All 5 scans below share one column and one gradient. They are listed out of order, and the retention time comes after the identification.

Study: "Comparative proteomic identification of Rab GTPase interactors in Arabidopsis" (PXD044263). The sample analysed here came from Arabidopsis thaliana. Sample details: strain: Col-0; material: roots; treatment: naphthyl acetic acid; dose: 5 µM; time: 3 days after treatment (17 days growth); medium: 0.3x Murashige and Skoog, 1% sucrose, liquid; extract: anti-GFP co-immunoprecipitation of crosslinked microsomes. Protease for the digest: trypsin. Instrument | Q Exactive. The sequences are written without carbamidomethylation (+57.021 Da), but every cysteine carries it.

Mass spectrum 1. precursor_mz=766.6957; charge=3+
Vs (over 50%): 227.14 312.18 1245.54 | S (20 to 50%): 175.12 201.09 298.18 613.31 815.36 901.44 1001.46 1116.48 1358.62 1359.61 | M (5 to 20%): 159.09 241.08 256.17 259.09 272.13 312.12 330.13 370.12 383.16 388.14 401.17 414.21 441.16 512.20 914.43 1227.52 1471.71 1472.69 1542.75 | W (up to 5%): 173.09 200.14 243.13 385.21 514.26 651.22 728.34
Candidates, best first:
  [Acetyl]-AIAEEEAALIEDSVSDSVDHR	near certain, 99%
What each peak is: y2 = 312.18, b2 = 227.14, y11 = 1245.54, y7 = 815.36, y12 isotope = 1359.61, y1 = 175.12, b3 = 298.18, y5 = 613.31, y12 = 1358.62, int(AE) = 201.09, y9 = 1001.46, y10 = 1116.48, int(AEE) = 330.13, y13 = 1471.71, int(EE) = 259.09, y11-H2O = 1227.52, int(EEE-H2O) = 370.12, int(EAA) = 272.13, int(EEAA) = 401.17, y8 = 914.43, int(AAL) = 256.17, int(EE-H2O) = 241.08, int(EEE) = 388.14, y14 = 1542.75, int(AEE-H2O) = 312.12, int(AE-CO) = 173.09, y6 = 728.34, int(IE) = 243.13, int(EAAL) = 385.21
Recorded at 94.1 min

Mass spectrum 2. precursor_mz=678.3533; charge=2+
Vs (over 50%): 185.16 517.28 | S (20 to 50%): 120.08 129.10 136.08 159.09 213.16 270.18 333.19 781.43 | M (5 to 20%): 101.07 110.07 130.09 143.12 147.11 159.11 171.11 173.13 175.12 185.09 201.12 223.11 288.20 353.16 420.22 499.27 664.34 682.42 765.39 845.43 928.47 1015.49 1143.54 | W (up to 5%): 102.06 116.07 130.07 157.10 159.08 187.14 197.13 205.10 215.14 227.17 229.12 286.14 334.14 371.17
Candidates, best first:
  VLGASYTFPSWK	near certain, 99%
What each peak is: y4 = 517.28, a2 = 185.16, Y immonium = 136.08, b2 = 213.16, F immonium = 120.08, y1-H2O = 129.10, b3 = 270.18, W immonium = 159.09, y2 = 333.19, y1 = 147.11, int(LG) = 171.11, y10 = 1143.54, y5 = 664.34, y6 = 765.39, y7 = 928.47, y8 = 1015.49, y3 = 420.22, int(PSW-H2O) = 353.16, y1-NH3 = 130.09, y4-H2O = 499.27, int(LG-CO) = 143.12, int(PS) = 185.09, int(PSW) = 371.17, int(AS) = 159.08, int(PS-CO) = 157.10
Recorded at 67.6 min

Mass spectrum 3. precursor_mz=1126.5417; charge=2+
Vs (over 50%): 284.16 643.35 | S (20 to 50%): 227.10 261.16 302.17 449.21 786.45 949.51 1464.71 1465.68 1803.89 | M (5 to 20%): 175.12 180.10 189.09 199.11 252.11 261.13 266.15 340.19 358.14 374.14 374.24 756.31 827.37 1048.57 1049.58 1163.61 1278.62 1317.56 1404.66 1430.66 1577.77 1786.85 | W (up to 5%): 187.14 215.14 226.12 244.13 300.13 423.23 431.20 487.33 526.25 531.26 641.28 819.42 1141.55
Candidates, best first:
  TSLM[Oxidation]PELGEDDVYGNQILNK	near certain, 99%
What each peak is: b3-H2O = 284.16, b3 = 302.17, y16 = 1803.89, int(PE) = 227.10, y13 = 1464.71, y7 = 786.45, b4 = 449.21, y8 = 949.51, y2 = 261.16, int(PEL) = 340.19, y3 = 374.24, int(PE-CO) = 199.11, y14 = 1577.77, b2 = 189.09, y16-NH3 = 1786.85, y10 = 1163.61, y9 isotope = 1049.58, y9 = 1048.57, y11 = 1278.62, int(LM[Oxidation]) = 261.13, int(M[Oxidation]PE) = 374.14, b4-H2O = 431.20, int(PELGED) = 641.28, int(GNQ) = 300.13, y2-NH3 = 244.13, int(PELGE) = 526.25, y4 = 487.33
Recorded at 66.0 min

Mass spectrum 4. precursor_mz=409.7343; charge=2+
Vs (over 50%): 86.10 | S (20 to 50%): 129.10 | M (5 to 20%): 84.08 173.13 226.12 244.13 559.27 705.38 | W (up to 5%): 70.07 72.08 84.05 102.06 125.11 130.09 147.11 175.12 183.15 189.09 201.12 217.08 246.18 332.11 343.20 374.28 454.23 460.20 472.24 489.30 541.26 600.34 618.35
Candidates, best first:
  LSEDKVK	near certain, 99%
What each peak is: L/I immonium = 86.10, y1-H2O = 129.10, K-NH3 immonium = 84.08, int(DK) = 244.13, y6 = 705.38, a2 = 173.13, y1 = 147.11, y1-NH3 = 130.09, y4 = 489.30, y3 = 374.28, y5 = 618.35, y2 = 246.18, b2 = 201.12, int(SE) = 217.08, int(SEDK) = 460.20, int(SED) = 332.11, int(DKV) = 343.20, int(SE-CO) = 189.09, V immonium = 72.08, E immonium = 102.06, y5-H2O = 600.34, E-H2O immonium = 84.05
Recorded at 17.0 min

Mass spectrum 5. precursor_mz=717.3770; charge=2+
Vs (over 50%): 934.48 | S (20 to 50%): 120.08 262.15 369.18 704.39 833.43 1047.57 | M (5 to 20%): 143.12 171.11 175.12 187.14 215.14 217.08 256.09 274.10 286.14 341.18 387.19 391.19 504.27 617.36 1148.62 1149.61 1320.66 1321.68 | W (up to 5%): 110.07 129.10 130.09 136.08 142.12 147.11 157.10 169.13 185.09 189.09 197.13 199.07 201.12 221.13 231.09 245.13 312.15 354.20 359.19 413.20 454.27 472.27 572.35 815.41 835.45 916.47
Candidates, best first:
  LGDTITESLLESR	near certain, 99%
What each peak is: y8 = 934.48, y6 = 704.39, y2 = 262.15, y7 = 833.43, b4-H2O = 369.18, y9 = 1047.57, b4 = 387.19, b3 = 286.14, y1 = 175.12, int(GDT) = 274.10, int(TI-CO) = 187.14, int(DT) = 217.08, b2 = 171.11, int(GDT-H2O) = 256.09, int(TI) = 215.14, y4 = 504.27, y5 = 617.36, y10 = 1148.62, y3 = 391.19, y12 = 1320.66, a2 = 143.12, a4 = 359.19, y8-H2O = 916.47, int(TI-H2O) = 197.13, int(DT-CO) = 189.09, y2-NH3 = 245.13, int(DT-H2O) = 199.07, int(SL) = 201.12
Recorded at 65.1 min